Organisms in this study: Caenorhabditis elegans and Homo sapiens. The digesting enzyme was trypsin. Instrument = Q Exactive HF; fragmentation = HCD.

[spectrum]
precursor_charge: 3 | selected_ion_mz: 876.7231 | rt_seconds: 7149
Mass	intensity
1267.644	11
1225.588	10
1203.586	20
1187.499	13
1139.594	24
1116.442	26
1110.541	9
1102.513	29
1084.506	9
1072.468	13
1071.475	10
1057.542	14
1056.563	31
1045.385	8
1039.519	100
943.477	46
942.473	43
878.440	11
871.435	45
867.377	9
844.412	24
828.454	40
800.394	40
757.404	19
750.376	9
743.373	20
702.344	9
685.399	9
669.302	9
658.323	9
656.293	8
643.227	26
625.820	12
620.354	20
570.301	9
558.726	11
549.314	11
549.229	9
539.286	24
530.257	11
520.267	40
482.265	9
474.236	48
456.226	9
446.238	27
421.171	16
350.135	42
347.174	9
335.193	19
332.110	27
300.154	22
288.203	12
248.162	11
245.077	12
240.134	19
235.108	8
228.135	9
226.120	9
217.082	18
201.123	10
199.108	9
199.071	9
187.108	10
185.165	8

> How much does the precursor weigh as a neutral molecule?
Mass (neutral) 2627.147 Da, computed as (m/z − 1.00728) × 3.

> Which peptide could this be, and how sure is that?
APTGFPSDNNDASEDAPAAGGFGFSTK
ID confidence: 99%

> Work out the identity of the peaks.
240.134: internal APA
248.162: y2
332.110: internal SED
335.193: y3
446.238: a5
456.226: b5-H2O
474.236: b5
482.265: y4
520.267: y11^2+
539.286: y5
658.323: b7
669.302: y14-NH3^2+
743.373: y7
800.394: y8
871.435: y9
942.473: y10
943.477: y10 isotope
1039.519: y11
1187.499: b12
1225.588: y13

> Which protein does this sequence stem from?
DEAD-box ATP-dependent RNA helicase rde-12 (rde-12, P90897, Caenorhabditis elegans), residues 891 to 917.

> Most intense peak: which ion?
m/z 1039.519 is due to y11, that is, the last 11 residues (PAAGGFGFSTK), charge 1+.